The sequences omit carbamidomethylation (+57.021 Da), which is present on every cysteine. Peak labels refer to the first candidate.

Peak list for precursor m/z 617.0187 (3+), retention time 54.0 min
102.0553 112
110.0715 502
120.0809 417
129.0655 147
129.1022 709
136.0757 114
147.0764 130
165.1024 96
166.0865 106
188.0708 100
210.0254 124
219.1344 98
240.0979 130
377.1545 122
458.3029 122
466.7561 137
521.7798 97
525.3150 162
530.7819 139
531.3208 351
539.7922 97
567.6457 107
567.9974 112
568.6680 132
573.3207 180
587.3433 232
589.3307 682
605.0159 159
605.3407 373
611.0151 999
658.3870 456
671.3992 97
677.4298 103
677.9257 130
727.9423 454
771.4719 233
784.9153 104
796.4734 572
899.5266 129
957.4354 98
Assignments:
ion	m/z
y4	458.30
y5 +E	587.34
y6 +A	658.39
y7 +I	771.47
y8 +Q	899.53
y12++	677.43
y13++ +T	727.94
y14++ +H	796.47
y14+++	531.32
b9++	539.79
b2-H2O	240.10
b3-H2O	377.15
b8-H2O++	466.76
b9-H2O++	530.78
a1	102.06
p-H2O+++	611.02
H immonium	110.07
y12++ iso1	677.93
Sequence: EQHTVRAKQIAEAVRL (confidence 99%)
Mods: none
Formula: C79H137N27O24
Calculated monoisotopic mass: 1848.0330 Da
Matched intensity: 54%
Precursor neutral mass: 1848.034 Da
Stretches of unproven order: E1-Q2, V5-K8, A13-L16

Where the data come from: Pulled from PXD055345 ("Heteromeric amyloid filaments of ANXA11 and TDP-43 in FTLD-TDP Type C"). Taxonomy: Homo sapiens. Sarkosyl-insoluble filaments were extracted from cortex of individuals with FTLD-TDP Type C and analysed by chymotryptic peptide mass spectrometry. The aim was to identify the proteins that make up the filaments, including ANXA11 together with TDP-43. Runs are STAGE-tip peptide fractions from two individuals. Proteolysis was carried out with chymotrypsin. Instrument: Q Exactive Plus (fragmentation by HCD).